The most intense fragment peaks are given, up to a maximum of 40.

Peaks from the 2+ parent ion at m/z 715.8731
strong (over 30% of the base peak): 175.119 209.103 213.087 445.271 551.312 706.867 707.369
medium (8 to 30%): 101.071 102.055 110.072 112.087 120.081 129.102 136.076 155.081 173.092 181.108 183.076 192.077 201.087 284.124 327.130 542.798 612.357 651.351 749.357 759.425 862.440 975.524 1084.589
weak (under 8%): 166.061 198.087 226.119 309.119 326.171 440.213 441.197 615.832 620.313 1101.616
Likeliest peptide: EAEPDIFNAIRR [90%]
Formula: C62H99N19O20
Calculated monoisotopic mass: 1429.7314 Da
Precursor mass error: +0.2 ppm
Backbone bonds with an ion: 5 of 11
Protein match: Phosphoenolpyruvate carboxykinase (ATP) (pckA, B6EGP7)
Organism: Aliivibrio salmonicida
Observed mass: 1429.732 Da
Fragment annotation:
445.271	y(7) 2+
551.312	y(9) 2+
707.369	prec-H2O 2+ isotope
706.867	prec-H2O 2+
175.119	y(1)
213.087	int(PD)
183.076	b(2)-H2O
201.087	b(2)
173.092	a(2)
102.055	a(1)
651.351	y(11) 2+
120.081	imm(F)
759.425	y(6)-NH3
542.798	y(9)-NH3 2+
1084.589	y(9)-NH3
612.357	y(5)-NH3
112.087	imm(R-NH3)
326.171	int(PDI)
615.832	y(10) 2+
1101.616	y(9)

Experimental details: organism=Aliivibrio salmonicida LFI1238. Experimental condition: strain: LFI1238; medium: minimal medium with 1% beta-chitin as sole carbon source; time: mid-exponential phase. The digestion used trypsin. Spectra were acquired by HCD fragmentation; the instrument was Q Exactive.